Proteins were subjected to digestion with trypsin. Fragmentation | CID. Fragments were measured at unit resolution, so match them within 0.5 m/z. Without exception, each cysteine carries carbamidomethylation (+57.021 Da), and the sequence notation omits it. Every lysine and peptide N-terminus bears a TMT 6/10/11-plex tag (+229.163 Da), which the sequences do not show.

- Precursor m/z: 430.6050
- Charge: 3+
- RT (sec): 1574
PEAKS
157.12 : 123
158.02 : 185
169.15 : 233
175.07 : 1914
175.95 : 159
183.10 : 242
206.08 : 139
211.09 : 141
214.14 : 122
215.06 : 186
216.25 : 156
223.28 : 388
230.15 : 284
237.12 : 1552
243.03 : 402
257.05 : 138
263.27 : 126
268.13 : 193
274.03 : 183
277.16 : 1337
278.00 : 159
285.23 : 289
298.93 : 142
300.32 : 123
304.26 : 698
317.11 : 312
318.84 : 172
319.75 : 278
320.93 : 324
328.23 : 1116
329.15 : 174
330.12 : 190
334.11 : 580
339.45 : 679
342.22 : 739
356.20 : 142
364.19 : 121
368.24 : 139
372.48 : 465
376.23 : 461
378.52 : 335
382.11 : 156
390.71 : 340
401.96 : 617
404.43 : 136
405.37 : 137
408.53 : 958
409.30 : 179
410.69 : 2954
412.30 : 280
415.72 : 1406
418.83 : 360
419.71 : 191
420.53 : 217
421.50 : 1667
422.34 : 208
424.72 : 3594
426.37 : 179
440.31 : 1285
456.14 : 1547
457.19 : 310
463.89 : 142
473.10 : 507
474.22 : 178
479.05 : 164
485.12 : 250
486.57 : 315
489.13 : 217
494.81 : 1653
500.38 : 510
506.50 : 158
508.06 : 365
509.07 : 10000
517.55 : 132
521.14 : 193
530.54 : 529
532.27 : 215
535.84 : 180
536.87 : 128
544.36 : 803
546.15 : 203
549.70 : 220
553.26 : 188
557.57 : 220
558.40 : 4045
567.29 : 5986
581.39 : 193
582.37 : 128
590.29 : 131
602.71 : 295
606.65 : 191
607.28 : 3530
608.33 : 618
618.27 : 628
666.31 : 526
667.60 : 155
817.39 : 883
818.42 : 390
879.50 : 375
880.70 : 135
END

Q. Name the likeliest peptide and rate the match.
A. SRPLPVHVR, 99%

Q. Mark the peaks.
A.
- y1+, 175.07
- b2++, 237.12
- y5++, 304.26
- b1+, 317.11
- b4++, 342.22
- b5++, 390.71
- p-H2O+++, 424.72
- b6++, 440.31
- b2-NH3+, 456.14
- b2-NH3+ M+1, 457.19
- b2+, 473.10
- b2+ M+1, 474.22
- b7++, 509.07
- b8++, 558.40
- y5+, 607.28
- y5+ M+1, 608.33
- y7+, 817.39
- y7+ M+1, 818.42
- b6+, 879.50

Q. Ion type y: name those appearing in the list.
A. y1, y5 and y7.

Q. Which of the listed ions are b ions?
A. b1, b2, b4, b5, b6, b7 and b8.

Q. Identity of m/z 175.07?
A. m/z 175.07 is labelled y1+, which refers to the last residue (R), charge 1+.